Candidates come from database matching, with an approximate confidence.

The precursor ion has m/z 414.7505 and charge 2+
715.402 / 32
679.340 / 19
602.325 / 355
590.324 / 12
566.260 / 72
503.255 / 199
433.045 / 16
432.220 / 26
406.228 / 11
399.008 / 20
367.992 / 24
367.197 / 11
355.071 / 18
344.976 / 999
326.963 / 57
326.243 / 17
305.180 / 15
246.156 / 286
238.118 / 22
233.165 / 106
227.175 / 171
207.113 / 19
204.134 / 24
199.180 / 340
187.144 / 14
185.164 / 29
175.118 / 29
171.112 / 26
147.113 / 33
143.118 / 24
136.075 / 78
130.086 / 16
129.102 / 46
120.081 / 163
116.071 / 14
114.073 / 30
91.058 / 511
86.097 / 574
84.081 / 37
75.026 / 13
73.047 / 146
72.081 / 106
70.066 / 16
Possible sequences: {"LLVAADAR": "99%"}
Mods: none; Chemical formula: C36H65N11O11; Calculated monoisotopic mass: 827.4865 Da; Explained intensity: 46%; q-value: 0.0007; Neutral mass: 827.486 Da; Stretches of unproven order: A5-D6
Explained peaks:
* 175.118 = y1
* 246.156 = y2
* 432.220 = y4
* 503.255 = y5
* 602.325 = y6
* 715.402 = y7
* 227.175 = b2
* 326.243 = b3
* 199.180 = a2
* 143.118 = int. VA-CO
* 171.112 = int. VA
* 72.081 = immonium V
* 86.097 = immonium L/I

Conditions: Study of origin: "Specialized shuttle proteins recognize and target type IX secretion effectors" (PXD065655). The biological source of the sample is Flavobacterium johnsoniae. Recorded for this sample: strain: CJ1827 (streptomycin-resistant derivative of ATCC 17061); material: cell lysate; medium: Casitone Yeast Extract (CYE); extract: anti-GFP co-immunoprecipitation after DSSO cross-linking. enzyme=trypsin. Note that the instrument was Q Exactive Plus. Where isotope peaks gave a fragment's charge, it was converted to its singly charged m/z.